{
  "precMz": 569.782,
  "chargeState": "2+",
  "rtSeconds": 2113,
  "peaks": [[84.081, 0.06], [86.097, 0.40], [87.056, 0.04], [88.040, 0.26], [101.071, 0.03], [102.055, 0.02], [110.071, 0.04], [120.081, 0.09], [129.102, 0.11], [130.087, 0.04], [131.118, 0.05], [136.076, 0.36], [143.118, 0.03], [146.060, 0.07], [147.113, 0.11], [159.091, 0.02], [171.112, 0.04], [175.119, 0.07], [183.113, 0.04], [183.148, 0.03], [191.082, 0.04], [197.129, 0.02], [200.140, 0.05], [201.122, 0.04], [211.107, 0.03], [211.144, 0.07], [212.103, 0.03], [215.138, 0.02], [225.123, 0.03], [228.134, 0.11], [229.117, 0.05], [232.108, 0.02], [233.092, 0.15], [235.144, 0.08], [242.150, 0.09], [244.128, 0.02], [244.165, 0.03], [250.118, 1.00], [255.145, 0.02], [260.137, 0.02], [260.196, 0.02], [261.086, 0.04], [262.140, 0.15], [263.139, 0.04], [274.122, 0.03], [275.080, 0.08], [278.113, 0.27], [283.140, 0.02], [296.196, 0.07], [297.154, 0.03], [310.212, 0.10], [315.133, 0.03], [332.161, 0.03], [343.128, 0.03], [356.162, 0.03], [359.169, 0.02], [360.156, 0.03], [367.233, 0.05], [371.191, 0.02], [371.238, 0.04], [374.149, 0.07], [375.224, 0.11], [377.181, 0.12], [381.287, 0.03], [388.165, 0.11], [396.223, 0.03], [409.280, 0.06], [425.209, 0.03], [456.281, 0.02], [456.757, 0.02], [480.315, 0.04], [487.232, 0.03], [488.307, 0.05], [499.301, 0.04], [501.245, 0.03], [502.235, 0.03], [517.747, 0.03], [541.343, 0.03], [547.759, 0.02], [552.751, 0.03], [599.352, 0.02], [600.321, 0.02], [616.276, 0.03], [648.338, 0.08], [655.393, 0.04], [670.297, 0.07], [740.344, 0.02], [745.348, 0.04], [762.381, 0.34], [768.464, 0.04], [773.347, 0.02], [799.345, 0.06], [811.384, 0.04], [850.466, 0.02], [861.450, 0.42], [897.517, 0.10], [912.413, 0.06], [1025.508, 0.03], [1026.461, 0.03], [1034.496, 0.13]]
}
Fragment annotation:
147.113 y1
262.140 y2
375.224 y3
488.307 y4
648.338 y5
762.381 y6
861.450 y7
278.113 b2
377.181 b3
129.102 y1-H2O
130.087 y1-NH3
244.128 y2-H2O
745.348 y6-NH3
261.086 b2-NH3
359.169 b3-H2O
360.156 b3-NH3
87.056 a1
250.118 a2
201.122 int(LD-CO)
229.117 int(LD)
235.144 int(YV-CO)
263.139 int(YV)
274.122 int(C[Carbamidomethyl]L)
275.080 int(NC[Carbamidomethyl])
374.149 int(VNC[Carbamidomethyl])
388.165 int(NC[Carbamidomethyl]L)
487.232 int(VNC[Carbamidomethyl]L)
501.245 int(NC[Carbamidomethyl]LL)
502.235 int(C[Carbamidomethyl]LLD)
84.081 Imm-K-NH3
86.097 Imm-L/I
88.040 Imm-D
136.076 Imm-Y
Possible sequences:
#1 NYVNC[Carbamidomethyl]LLDK [very strong, 99%]
Theoretical neutral mass: 1137.5488 Da | Taxon: Psylliodes chrysocephalus | Neutral mass: 1137.549 Da | Stretches of unproven order: N1-Y2

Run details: The sample is from Psylliodes chrysocephalus. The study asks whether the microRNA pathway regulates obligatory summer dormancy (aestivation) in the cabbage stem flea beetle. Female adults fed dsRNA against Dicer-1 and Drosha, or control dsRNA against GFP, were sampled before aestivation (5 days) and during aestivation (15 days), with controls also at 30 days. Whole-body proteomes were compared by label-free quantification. Recorded for this sample: material: whole body, adult females (pool of 4). Digestion of the proteins employed trypsin. Fragmentation was carried out by HCD, with Q Exactive as the instrument.